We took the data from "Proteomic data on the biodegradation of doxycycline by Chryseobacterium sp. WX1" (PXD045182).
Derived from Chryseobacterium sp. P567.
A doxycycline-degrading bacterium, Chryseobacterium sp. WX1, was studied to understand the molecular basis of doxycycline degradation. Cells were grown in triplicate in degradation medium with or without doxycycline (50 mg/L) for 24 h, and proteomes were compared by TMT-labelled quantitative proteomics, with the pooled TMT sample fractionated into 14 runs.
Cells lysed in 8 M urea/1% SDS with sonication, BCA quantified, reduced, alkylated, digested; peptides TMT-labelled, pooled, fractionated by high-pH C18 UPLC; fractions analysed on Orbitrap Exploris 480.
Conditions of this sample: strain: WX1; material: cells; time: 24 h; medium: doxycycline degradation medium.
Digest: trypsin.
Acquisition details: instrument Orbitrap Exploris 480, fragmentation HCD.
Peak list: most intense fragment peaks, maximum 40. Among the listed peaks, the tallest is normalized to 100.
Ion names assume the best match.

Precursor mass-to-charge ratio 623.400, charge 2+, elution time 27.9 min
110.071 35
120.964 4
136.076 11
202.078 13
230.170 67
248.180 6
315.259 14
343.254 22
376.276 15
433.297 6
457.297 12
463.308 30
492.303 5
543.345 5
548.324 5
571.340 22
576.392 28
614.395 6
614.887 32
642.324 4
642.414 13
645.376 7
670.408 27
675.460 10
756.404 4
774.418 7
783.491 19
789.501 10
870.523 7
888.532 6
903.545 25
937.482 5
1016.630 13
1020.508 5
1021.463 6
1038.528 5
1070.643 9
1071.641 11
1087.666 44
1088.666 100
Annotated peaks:
230.170  whole tag
315.259  a1
343.254  b1
376.276  y1
457.297  b2
463.308  y2
543.345  a3
571.340  b3
576.392  y3
614.395  precursor-H2O++
614.887  precursor-NH3++
642.414  a4
670.408  b4
675.460  y4
783.491  b5
789.501  y5
870.523  b6
903.545  y6
First choice: (+229.16)-LNNVISK(+229.16) - 65% / (+229.16)-LNNVLSK(+229.16) - 35%
The sequence fits with Ile and with Leu.